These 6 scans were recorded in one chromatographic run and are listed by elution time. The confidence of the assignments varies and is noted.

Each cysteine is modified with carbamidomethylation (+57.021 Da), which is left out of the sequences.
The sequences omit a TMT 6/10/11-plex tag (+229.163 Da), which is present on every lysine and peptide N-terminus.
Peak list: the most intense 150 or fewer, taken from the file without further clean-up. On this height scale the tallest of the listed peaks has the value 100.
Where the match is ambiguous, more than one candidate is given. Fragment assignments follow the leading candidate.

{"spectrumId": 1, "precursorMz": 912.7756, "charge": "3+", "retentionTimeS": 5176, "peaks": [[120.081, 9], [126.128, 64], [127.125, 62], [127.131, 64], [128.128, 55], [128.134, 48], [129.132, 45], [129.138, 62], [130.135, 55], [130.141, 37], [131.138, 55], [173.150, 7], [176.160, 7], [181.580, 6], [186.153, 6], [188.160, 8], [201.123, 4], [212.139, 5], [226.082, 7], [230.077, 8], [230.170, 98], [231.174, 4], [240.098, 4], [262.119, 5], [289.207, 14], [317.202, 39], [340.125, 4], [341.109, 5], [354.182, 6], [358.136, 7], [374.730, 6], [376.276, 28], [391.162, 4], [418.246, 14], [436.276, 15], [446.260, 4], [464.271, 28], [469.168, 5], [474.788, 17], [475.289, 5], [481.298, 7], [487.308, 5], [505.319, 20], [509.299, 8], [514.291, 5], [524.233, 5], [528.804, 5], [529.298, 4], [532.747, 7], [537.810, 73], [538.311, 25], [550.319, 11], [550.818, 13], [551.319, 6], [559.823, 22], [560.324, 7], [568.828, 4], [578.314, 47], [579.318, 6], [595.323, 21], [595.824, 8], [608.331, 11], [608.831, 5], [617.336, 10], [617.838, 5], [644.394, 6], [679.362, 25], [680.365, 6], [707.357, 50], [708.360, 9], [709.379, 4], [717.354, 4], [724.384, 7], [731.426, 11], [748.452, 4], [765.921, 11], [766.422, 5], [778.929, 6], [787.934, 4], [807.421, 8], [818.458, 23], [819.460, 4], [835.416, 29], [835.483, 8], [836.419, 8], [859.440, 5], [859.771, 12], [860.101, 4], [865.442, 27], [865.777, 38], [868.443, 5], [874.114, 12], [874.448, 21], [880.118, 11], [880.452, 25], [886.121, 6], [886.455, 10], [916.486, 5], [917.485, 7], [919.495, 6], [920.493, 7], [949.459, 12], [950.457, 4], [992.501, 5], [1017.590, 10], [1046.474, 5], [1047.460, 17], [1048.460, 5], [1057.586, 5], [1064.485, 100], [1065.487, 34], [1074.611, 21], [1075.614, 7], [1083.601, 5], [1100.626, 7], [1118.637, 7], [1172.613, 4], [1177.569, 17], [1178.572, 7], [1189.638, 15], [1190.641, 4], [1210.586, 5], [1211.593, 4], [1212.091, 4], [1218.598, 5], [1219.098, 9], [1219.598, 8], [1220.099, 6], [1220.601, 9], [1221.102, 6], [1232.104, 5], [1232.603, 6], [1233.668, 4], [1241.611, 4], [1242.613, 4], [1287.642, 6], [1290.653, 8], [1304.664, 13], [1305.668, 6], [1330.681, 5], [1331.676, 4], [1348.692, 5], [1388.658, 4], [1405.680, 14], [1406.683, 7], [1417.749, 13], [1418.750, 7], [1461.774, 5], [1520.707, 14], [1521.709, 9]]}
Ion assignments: imm. F = 120.08, reporter ion = 126.13, reporter ion = 127.13, reporter ion = 127.13, reporter ion = 128.13, reporter ion = 128.13, reporter ion = 129.13, reporter ion = 129.14, reporter ion = 130.14, reporter ion = 130.14, reporter ion = 131.14, int(LS) = 201.12, int(ND) = 230.08, intact tag = 230.17, intact tag M+1 = 231.17, int(FN) = 262.12, a1 = 289.21, b1 = 317.20, int(QND) = 358.14, y4++ = 374.73, y1 = 376.28, int(FNE) = 391.16, y5++ = 418.25, a2 = 436.28, b2-H2O = 446.26, b2 = 464.27, int(TS(ph)LS) = 469.17, y6++ = 474.79, y6++ M+1 = 475.29, y2-H2O = 487.31, y2 = 505.32, y7-H3PO4++ = 509.30, a3 = 550.32, a3 M+1 = 551.32, y8-H3PO4++ = 559.82, y8-H3PO4++ M+1 = 560.32, b3 = 578.31, b3 M+1 = 579.32, y9-H3PO4++ = 617.34, y9-H3PO4++ M+1 = 617.84, y3-NH3 = 644.39, a4 = 679.36, a4 M+1 = 680.37, b4 = 707.36, b4 M+1 = 708.36, y4-NH3 = 731.43, y4 = 748.45, y12-H3PO4++ = 787.93, a5 = 807.42, y5-NH3 = 818.46, y5-NH3 M+1 = 819.46, b5 = 835.42, y5 = 835.48, b5 M+1 = 836.42, precursor-H3PO4+++ = 880.12, precursor-H3PO4+++ M+1 = 880.45, b6 = 949.46, b6 M+1 = 950.46, y7-H3PO4 = 1017.59, b7-H2O = 1046.47, b7-NH3 = 1047.46, b7-NH3 M+1 = 1048.46, b7 = 1064.49, b7 M+1 = 1065.49, y8-H3PO4 = 1118.64, b8 = 1177.57, b8 M+1 = 1178.57, y9-H3PO4 = 1233.67, b9 = 1290.65, y10-H3PO4 = 1348.69, b10-NH3 = 1388.66, b10 = 1405.68, b10 M+1 = 1406.68, y11-H3PO4 = 1461.77, b11 = 1520.71, b11 M+1 = 1521.71
Assignment: SFNEQNDILDDTS(ph)LSSREK
P(correct): 0.98
Elemental formula: C106[13C]8H185N28[15N]2O45P
Monoisotopic mass: 2735.3057 Da
Cleavages seen: 16 of 18
Neutral mass: 2735.305 Da
Order not shown by the fragments: T12-S13, S16-R17

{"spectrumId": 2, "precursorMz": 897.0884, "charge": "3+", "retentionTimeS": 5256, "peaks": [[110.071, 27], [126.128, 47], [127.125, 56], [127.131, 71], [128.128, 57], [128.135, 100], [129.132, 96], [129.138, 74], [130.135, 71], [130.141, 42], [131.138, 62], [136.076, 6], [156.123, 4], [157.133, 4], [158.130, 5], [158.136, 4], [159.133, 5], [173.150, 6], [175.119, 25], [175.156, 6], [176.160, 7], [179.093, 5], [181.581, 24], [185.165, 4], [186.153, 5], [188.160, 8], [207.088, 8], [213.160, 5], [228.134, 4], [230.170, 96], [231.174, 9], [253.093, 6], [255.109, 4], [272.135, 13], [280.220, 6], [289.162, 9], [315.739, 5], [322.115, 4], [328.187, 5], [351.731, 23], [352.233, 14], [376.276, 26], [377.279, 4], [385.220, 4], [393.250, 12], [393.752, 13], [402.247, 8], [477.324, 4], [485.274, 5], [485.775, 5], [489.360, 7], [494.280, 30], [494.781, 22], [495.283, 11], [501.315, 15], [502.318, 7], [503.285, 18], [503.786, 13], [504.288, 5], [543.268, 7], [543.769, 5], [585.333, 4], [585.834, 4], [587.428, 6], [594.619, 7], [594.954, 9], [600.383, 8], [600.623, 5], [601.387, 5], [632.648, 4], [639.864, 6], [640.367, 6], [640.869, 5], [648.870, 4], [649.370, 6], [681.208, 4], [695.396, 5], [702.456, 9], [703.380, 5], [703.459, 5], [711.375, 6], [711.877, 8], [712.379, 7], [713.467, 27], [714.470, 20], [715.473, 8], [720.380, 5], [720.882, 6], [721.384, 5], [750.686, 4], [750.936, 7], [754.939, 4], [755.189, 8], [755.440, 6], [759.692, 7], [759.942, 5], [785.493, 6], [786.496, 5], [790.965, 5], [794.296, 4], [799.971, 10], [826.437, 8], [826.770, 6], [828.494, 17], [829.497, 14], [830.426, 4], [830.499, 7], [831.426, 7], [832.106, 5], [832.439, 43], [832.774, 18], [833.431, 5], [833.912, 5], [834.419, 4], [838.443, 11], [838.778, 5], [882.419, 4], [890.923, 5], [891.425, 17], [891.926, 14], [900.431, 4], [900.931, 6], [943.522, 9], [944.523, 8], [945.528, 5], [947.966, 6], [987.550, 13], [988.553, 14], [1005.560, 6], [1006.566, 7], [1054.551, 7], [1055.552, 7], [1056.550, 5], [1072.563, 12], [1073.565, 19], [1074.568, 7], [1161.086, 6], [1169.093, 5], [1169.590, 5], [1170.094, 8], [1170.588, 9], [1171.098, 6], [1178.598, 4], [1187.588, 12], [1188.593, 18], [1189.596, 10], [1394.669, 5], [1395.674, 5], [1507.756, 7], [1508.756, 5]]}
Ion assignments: imm. H = 110.07, reporter ion = 126.13, reporter ion = 127.13, reporter ion = 127.13, reporter ion = 128.13, reporter ion = 128.14, reporter ion = 129.13, reporter ion = 129.14, reporter ion = 130.14, reporter ion = 130.14, reporter ion = 131.14, y1 = 175.12, intact tag = 230.17, intact tag M+1 = 231.17, y2-NH3 = 272.14, y2 = 289.16, int(DLV) = 328.19, b2++ = 351.73, b2++ M+1 = 352.23, y3-NH3 = 385.22, b3-H3PO4++ = 393.25, y3 = 402.25, b5-H3PO4++ = 494.28, b5-H3PO4++ M+1 = 494.78, b5-H3PO4++ M+2 = 495.28, y4 = 501.32, y4 M+1 = 502.32, b5++ = 543.27, b5++ M+1 = 543.77, b1 = 587.43, y5 = 600.38, y5 M+1 = 601.39, b2 = 702.46, b2 M+1 = 703.46, y6 = 713.47, y6 M+1 = 714.47, y6 M+2 = 715.47, b3-H3PO4 = 785.49, b3-H3PO4 M+1 = 786.50, y7 = 828.49, y7 M+1 = 829.50, y7 M+2 = 830.50, y8 = 943.52, y8 M+1 = 944.52, y8 M+2 = 945.53, b5-H3PO4 = 987.55, b5-H3PO4 M+1 = 988.55, y9-H2O = 1054.55, y9-H2O M+1 = 1055.55, y9-H2O M+2 = 1056.55, y9 = 1072.56, y10 = 1187.59
Assignment: KDT(ph)SDIS(ph)HDEDDLVVINR
P(correct): 0.95
Elemental formula: C101[13C]8H181N27[15N]2O45P2
Monoisotopic mass: 2688.2451 Da
Cleavages seen: 13 of 17
Neutral mass: 2688.243 Da
Order not shown by the fragments: T3-D5, I6-H8

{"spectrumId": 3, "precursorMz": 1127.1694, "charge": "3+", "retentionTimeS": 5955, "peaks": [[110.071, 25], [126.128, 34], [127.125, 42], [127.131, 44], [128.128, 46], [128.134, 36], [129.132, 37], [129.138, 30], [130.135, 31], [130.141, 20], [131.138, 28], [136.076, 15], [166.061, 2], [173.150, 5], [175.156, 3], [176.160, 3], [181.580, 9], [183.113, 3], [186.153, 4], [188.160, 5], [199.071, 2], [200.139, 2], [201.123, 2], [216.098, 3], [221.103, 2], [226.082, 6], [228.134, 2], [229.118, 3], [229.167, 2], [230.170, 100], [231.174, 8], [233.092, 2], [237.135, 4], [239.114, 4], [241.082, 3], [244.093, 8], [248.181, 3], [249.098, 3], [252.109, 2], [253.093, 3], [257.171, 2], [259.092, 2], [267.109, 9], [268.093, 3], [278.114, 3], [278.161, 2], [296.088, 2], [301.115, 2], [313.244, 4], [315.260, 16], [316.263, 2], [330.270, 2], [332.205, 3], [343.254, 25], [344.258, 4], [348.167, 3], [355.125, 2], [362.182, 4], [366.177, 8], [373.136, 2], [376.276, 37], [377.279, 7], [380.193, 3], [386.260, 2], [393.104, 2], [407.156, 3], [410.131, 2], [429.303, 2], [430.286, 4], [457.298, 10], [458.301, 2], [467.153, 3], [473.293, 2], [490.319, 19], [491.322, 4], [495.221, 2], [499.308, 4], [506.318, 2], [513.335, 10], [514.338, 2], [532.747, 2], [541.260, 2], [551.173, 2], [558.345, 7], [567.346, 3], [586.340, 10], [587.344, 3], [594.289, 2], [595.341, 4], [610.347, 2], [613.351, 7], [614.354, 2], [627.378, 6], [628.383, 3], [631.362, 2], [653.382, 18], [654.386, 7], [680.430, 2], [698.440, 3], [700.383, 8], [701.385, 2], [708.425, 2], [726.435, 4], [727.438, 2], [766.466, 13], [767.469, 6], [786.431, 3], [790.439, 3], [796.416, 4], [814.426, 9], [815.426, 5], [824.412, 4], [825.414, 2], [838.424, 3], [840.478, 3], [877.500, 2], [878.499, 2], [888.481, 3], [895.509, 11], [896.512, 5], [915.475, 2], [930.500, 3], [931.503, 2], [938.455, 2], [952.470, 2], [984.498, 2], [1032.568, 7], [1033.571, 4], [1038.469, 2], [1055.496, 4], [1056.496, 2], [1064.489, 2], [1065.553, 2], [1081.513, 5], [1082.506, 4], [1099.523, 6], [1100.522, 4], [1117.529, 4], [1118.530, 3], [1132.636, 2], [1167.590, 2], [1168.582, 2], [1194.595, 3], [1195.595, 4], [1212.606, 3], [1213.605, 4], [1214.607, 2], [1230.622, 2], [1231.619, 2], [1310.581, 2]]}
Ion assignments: imm. H = 110.07, reporter ion = 126.13, reporter ion = 127.13, reporter ion = 127.13, reporter ion = 128.13, reporter ion = 128.13, reporter ion = 129.13, reporter ion = 129.14, reporter ion = 130.14, reporter ion = 130.14, reporter ion = 131.14, imm. Y = 136.08, intact tag = 230.17, intact tag M+1 = 231.17, y2++ = 257.17, a1 = 315.26, a1 M+1 = 316.26, b1 = 343.25, b1 M+1 = 344.26, int(NEE-H2O) = 355.13, int(NEE) = 373.14, y1 = 376.28, y1 M+1 = 377.28, int(YNE) = 407.16, b2 = 430.29, b3-H3PO4 = 499.31, y2 = 513.34, y2 M+1 = 514.34, y3-NH3 = 610.35, b4-H3PO4 = 613.35, b4-H3PO4 M+1 = 614.35, y3 = 627.38, y3 M+1 = 628.38, b5-H3PO4 = 726.44, b5-H3PO4 M+1 = 727.44, y4 = 790.44, a5 = 796.42, b5 = 824.41, b5 M+1 = 825.41, b6-H3PO4 = 840.48, y6-CH4SO = 930.50, y6-CH4SO M+1 = 931.50, b6 = 938.46, b9-H3PO4 = 1212.61, b9-H3PO4 M+1 = 1213.61, b9-H3PO4 M+2 = 1214.61, b9 = 1310.58
Assignment: ISS(ph)NINEENIYNEYYDDGM(ox)YNHK
P(correct): 0.95
Elemental formula: C138[13C]8H214N33[15N]2O53PS
Monoisotopic mass: 3378.4794 Da
Cleavages seen: 9 of 22
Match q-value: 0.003
Neutral mass: 3378.486 Da
Order not shown by the fragments: S3-I5, E7-N9, I10-M19

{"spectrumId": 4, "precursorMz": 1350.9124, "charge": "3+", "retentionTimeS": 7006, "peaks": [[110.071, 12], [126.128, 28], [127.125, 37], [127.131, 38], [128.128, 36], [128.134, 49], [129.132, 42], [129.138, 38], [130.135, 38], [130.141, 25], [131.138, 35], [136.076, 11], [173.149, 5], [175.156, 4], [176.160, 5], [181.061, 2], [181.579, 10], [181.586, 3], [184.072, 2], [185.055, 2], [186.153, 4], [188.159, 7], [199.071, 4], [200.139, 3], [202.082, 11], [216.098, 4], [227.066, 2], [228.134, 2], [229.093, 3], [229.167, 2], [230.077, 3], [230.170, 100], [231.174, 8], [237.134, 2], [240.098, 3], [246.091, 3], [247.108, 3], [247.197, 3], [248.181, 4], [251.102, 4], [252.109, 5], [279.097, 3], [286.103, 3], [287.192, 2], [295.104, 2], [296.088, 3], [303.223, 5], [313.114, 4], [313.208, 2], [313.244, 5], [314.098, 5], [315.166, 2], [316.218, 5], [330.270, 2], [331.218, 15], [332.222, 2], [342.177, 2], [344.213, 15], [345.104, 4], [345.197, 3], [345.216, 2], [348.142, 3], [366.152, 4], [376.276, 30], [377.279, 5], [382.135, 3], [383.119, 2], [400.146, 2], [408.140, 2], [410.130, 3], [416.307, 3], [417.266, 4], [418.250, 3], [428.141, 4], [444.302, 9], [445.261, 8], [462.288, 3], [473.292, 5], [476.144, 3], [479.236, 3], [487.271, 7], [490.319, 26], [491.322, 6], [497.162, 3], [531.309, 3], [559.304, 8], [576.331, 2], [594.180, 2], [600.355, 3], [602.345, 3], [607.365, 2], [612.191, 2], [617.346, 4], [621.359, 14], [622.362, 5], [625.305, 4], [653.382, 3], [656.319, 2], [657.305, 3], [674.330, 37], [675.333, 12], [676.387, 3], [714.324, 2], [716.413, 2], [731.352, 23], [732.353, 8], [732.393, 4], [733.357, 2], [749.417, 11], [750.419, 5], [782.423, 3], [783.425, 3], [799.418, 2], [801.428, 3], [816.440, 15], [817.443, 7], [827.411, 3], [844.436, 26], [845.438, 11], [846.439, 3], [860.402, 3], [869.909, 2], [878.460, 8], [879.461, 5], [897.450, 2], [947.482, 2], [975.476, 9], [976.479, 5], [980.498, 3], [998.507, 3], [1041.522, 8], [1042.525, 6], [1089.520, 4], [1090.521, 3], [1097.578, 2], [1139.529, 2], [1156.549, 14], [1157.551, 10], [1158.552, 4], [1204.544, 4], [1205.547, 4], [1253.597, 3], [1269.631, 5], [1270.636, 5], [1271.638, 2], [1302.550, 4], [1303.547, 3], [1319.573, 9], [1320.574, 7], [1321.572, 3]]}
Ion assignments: reporter ion = 126.13, reporter ion = 127.13, reporter ion = 127.13, reporter ion = 128.13, reporter ion = 128.13, reporter ion = 129.13, reporter ion = 129.14, reporter ion = 130.14, reporter ion = 130.14, reporter ion = 131.14, imm. Y = 136.08, int(NS-H2O) = 184.07, int(NL-CO) = 200.14, int(NS) = 202.08, int(TN) = 216.10, int(NL) = 228.13, int(ND) = 230.08, intact tag = 230.17, intact tag M+1 = 231.17, int(MN) = 246.09, int(YD-CO) = 251.10, int(YD) = 279.10, a1 = 316.22, b1 = 344.21, int(NDD) = 345.10, b1 M+1 = 345.22, y1 = 376.28, y1 M+1 = 377.28, int(DYE) = 408.14, a2 = 417.27, b2 = 445.26, y2-NH3 = 473.29, int(MNDD) = 476.14, y2 = 490.32, y2 M+1 = 491.32, a3 = 531.31, b3 = 559.30, y3 = 621.36, y3 M+1 = 622.36, b4-H2O = 656.32, b4-NH3 = 657.31, b4 = 674.33, b4 M+1 = 675.33, b5-NH3 = 714.32, b5 = 731.35, b5 M+1 = 732.35, y4-NH3 = 732.39, b5 M+2 = 733.36, y4 = 749.42, y4 M+1 = 750.42, a6 = 816.44, a6 M+1 = 817.44, b6-NH3 = 827.41, b6 = 844.44, b6 M+1 = 845.44, b6 M+2 = 846.44, y5 = 878.46, y5 M+1 = 879.46, a7 = 947.48, b7 = 975.48, b7 M+1 = 976.48, y6 = 1041.52, y6 M+1 = 1042.53, b8 = 1089.52, b8 M+1 = 1090.52, y7-NH3 = 1139.53, y7 = 1156.55, y7 M+1 = 1157.55, y7 M+2 = 1158.55, b9 = 1204.54, b9 M+1 = 1205.55, y8 = 1269.63, y8 M+1 = 1270.64, y8 M+2 = 1271.64, b10-NH3 = 1302.55, b10-NH3 M+1 = 1303.55, b10 = 1319.57, b10 M+1 = 1320.57, b10 M+2 = 1321.57
Assignment: NTNDGLMNDDMNSQYDSENS(ph)NLIDYEQMNK
P(correct): 0.30
Close rivals: NTNDGLMNDDMNSQYDS(ph)ENSNLIDYEQMNK (prob. 0.25); NTNDGLMNDDMNS(ph)QYDSENSNLIDYEQMNK (prob. 0.25); NTNDGLMNDDMNSQY(ph)DSENSNLIDYEQMNK (prob. 0.20)
Neutral mass: 4049.715 Da

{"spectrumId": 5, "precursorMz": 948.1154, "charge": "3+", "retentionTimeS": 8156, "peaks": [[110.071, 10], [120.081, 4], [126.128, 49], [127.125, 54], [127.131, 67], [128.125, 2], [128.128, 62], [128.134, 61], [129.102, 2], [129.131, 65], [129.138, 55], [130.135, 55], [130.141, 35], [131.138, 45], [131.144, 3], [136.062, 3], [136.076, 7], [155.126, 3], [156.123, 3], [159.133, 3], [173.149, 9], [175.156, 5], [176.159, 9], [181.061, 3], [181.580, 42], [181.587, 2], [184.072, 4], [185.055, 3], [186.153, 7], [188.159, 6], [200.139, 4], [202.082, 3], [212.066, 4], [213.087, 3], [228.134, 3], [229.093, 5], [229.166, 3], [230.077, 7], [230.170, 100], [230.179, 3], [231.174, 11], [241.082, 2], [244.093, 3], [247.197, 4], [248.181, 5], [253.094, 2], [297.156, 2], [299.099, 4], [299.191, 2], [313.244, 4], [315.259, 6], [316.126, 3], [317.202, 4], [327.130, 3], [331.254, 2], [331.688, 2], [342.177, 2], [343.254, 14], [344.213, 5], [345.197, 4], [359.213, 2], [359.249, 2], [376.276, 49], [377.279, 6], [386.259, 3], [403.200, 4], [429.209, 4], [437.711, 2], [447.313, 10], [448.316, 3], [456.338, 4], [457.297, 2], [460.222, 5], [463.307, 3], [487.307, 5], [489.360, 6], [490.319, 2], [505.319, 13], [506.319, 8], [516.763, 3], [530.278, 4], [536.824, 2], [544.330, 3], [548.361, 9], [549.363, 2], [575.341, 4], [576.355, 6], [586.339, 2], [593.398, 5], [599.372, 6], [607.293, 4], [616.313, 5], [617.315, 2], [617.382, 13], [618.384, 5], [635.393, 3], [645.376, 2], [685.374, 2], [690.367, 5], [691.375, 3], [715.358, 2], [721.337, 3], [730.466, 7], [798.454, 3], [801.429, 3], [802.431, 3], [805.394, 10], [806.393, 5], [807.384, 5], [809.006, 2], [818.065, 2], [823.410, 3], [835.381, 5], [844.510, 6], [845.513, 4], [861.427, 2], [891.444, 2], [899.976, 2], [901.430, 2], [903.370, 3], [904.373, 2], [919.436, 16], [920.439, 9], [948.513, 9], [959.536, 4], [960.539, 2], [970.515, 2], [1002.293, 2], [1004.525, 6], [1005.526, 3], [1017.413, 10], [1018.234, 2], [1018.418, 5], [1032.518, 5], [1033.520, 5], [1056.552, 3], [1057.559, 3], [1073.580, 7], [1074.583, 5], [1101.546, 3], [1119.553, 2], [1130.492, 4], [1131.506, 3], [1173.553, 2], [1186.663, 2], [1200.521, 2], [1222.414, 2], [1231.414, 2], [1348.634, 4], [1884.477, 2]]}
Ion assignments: reporter ion = 126.13, reporter ion = 127.13, reporter ion = 127.13, reporter ion = 128.13, reporter ion = 128.13, reporter ion = 128.13, reporter ion = 129.13, reporter ion = 129.14, reporter ion = 130.14, reporter ion = 130.14, reporter ion = 131.14, reporter ion = 131.14, imm. Y = 136.08, intact tag = 230.17, intact tag M+1 = 231.17, a1 = 315.26, int(SNN) = 316.13, int(NNL) = 342.18, b1 = 343.25, y1-NH3 = 359.25, y1 = 376.28, y1 M+1 = 377.28, int(NISN) = 429.21, y2 = 447.31, y2 M+1 = 448.32, y3 = 548.36, y3 M+1 = 549.36, b3-H3PO4 = 575.34, y4-H3PO4 = 617.38, y4-H3PO4 M+1 = 618.38, b4-H3PO4 = 690.37, b4-H3PO4 M+1 = 691.38, y4 = 715.36, y5-H3PO4 = 730.47, b5-H3PO4 = 805.39, b5-H3PO4 M+1 = 806.39, y6-H3PO4 = 844.51, y6-H3PO4 M+1 = 845.51, b5 = 903.37, b5 M+1 = 904.37, b6-H3PO4 = 919.44, b6-H3PO4 M+1 = 920.44, y7-H3PO4 = 959.54, y7-H3PO4 M+1 = 960.54, b6 = 1017.41, b6 M+1 = 1018.42, b7-H3PO4 = 1032.52, b7-H3PO4 M+1 = 1033.52, y8-H3PO4 = 1073.58, y8-H3PO4 M+1 = 1074.58, b8-H3PO4 = 1119.55, b7 = 1130.49, b7 M+1 = 1131.51, y9-H3PO4 = 1186.66
Assignment: LYS(ph)DDNISNNLINDNIS(ph)TAK
P(correct): 0.99
Elemental formula: C109[13C]8H192N28[15N]2O47P2
Monoisotopic mass: 2841.3240 Da
Cleavages seen: 8 of 19
Neutral mass: 2841.324 Da
Order not shown by the fragments: Y2-D5, S8-I16

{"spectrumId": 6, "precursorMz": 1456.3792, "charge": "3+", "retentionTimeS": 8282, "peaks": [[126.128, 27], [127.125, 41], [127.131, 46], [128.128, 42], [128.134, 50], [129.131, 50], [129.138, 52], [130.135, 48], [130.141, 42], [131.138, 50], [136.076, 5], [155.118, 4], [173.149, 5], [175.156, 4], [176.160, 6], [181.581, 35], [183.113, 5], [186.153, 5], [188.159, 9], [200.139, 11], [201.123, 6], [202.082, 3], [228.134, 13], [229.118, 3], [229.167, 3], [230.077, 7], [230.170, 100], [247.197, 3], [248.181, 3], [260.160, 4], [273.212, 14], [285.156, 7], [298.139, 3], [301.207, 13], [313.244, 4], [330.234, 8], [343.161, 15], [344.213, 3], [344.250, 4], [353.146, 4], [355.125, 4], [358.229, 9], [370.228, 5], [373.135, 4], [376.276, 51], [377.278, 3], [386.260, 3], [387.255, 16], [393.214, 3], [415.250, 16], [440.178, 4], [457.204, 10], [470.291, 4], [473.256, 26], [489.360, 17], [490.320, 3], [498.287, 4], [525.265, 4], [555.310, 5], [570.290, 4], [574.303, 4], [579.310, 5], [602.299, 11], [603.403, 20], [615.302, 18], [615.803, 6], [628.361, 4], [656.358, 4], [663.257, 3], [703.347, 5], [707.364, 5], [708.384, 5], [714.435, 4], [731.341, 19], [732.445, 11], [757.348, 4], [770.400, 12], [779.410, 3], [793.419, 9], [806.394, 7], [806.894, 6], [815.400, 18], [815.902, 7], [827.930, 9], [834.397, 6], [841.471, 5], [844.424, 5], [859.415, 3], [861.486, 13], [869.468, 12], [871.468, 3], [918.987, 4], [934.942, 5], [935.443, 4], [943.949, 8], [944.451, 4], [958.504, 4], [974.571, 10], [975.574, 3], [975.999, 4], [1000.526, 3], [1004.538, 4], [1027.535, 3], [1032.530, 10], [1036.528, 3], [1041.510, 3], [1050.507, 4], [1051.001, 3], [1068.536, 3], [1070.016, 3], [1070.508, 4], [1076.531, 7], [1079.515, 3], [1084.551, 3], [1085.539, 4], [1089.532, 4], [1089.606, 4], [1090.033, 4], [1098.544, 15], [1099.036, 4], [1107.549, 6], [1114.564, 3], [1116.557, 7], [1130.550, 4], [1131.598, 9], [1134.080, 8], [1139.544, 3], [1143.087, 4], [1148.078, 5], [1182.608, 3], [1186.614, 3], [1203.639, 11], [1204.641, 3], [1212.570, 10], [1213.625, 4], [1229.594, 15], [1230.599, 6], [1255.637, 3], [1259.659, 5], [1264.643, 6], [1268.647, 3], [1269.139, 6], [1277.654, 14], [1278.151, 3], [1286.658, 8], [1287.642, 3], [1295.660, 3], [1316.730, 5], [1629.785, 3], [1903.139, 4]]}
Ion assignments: reporter ion = 126.13, reporter ion = 127.13, reporter ion = 127.13, reporter ion = 128.13, reporter ion = 128.13, reporter ion = 129.13, reporter ion = 129.14, reporter ion = 130.14, reporter ion = 130.14, reporter ion = 131.14, intact tag = 230.17, int(NGI) = 285.16, a1 = 330.23, int(NDI) = 343.16, int(EEN-H2O) = 355.13, b1 = 358.23, int(EEN) = 373.14, y1 = 376.28, y1 M+1 = 377.28, int(NIND) = 457.20, b2 = 473.26, y2 = 489.36, a3 = 574.30, b3 = 602.30, y3 = 603.40, b8++ = 615.30, b8++ M+1 = 615.80, a4 = 703.35, b10++ = 707.36, y4-H2O = 714.44, b4 = 731.34, y4 = 732.45, b12-H2O++ = 806.39, b12-H2O++ M+1 = 806.89, b12++ = 815.40, b12++ M+1 = 815.90, b5 = 844.42, y5 = 861.49, b15-H3PO4++ = 943.95, b15-H3PO4++ M+1 = 944.45, y6 = 974.57, y6 M+1 = 975.57, b6 = 1000.53, b17-H3PO4++ = 1050.51, b17-H3PO4++ M+1 = 1051.00, y7 = 1089.61, b7 = 1114.56, y18-NH3++ = 1134.08, y8-NH3 = 1186.61, y8 = 1203.64, y8 M+1 = 1204.64, b8-NH3 = 1212.57, b8 = 1229.59, b8 M+1 = 1230.60, y9 = 1316.73, b12 = 1629.79
Assignment: QDEEIRNDIATDSS(ph)TVNGININDININDIEENIK
P(correct): 0.35
Close rivals: QDEEIRNDIATDSST(ph)VNGININDININDIEENIK (prob. 0.30); QDEEIRNDIATDS(ph)STVNGININDININDIEENIK (prob. 0.25); QDEEIRNDIAT(ph)DSSTVNGININDININDIEENIK (prob. 0.10)
Neutral mass: 4366.116 Da

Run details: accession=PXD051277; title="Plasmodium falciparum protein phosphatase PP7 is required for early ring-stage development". In terms of species, the sample is from Plasmodium falciparum 3D7. The sample: strain: 3D7 DiCre PP7-HA:loxP; material: schizonts (saponin-lysed parasite pellet); medium: RPMI 1640 with Albumax II in human erythrocytes; extract: SMOAC phosphopeptide enrichment, basic reversed-phase fractionation; tmt channels: vehicle (DMSO) vs rapamycin-induced PP7 disruption, 5 each; fraction: fraction 4. Cleaved with trypsin. The peptide ions were fragmented by HCD; the mass spectrometer was Orbitrap Eclipse.